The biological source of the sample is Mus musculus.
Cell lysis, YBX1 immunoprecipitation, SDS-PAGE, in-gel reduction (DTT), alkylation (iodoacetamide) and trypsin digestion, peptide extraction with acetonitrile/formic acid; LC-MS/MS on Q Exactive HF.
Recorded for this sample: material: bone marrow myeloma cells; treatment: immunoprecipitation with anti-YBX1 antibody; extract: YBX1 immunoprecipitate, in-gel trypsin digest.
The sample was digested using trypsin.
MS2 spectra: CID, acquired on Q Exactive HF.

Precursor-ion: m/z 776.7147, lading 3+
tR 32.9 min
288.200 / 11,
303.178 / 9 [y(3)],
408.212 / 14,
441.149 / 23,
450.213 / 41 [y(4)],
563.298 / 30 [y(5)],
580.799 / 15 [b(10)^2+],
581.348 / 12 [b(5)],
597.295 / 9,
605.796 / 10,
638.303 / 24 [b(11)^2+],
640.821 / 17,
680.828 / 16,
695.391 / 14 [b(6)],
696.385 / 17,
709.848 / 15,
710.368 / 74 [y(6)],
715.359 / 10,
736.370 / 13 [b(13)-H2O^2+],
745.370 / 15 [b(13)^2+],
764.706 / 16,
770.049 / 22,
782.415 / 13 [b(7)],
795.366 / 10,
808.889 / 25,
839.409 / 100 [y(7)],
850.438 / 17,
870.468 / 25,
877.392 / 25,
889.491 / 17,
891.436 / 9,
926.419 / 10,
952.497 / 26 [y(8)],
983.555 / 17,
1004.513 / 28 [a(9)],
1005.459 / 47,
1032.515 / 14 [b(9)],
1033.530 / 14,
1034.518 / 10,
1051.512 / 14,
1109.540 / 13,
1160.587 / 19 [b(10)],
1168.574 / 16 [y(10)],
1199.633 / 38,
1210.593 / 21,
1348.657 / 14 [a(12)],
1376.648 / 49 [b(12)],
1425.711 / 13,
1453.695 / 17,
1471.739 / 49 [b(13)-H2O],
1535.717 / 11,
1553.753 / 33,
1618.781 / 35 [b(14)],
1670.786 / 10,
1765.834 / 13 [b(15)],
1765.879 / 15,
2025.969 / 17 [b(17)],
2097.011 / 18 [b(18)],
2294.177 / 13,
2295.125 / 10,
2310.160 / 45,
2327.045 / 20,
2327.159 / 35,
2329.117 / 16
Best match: LRPDVNSSYQDTLEFLM[Oxidation]AGR (confidence 99%)
Mods: oxidation on M17
Calculated monoisotopic mass: 2327.1216 Da
Intensity explained: 48%
Taxon: Mus musculus
Measured neutral mass: 2327.122 Da